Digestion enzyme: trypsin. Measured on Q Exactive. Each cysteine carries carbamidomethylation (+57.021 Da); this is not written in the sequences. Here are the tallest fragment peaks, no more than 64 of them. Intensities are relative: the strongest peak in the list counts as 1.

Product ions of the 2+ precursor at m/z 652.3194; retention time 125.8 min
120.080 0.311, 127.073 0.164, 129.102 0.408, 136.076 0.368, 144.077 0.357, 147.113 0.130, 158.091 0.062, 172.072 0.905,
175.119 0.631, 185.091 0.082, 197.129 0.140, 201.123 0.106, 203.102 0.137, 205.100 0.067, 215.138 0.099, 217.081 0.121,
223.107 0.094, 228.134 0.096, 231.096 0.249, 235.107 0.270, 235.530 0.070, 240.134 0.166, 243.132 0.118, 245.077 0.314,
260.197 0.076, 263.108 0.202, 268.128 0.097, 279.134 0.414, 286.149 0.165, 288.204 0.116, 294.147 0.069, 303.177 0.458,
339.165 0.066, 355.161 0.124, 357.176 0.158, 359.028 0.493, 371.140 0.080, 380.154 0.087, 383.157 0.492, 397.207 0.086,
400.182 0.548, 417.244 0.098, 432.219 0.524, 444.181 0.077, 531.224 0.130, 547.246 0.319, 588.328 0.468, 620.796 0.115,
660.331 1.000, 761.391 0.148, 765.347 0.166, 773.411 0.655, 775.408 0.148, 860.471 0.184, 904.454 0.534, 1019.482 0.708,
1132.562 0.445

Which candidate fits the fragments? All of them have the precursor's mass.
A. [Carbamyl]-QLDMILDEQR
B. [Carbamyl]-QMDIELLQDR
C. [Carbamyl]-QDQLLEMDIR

Best fit: A
Looking at matched b and y ions, we get 12 for A, 5 for B and 4 for C.

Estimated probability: 0.90
Peaks accounted for: [(175.119, "y1"), (303.177, "y2"), (432.219, "y3"), (547.246, "y4"), (660.331, "y5"), (773.411, "y6"), (904.454, "y7"), (1019.482, "y8"), (1132.562, "y9"), (172.072, "b1"), (400.182, "b3"), (531.224, "b4"), (158.091, "y1-17"), (286.149, "y2-17"), (268.128, "b2-17"), (383.157, "b3-17"), (144.077, "a1"), (217.081, "internal-DE-28"), (245.077, "internal-DE")]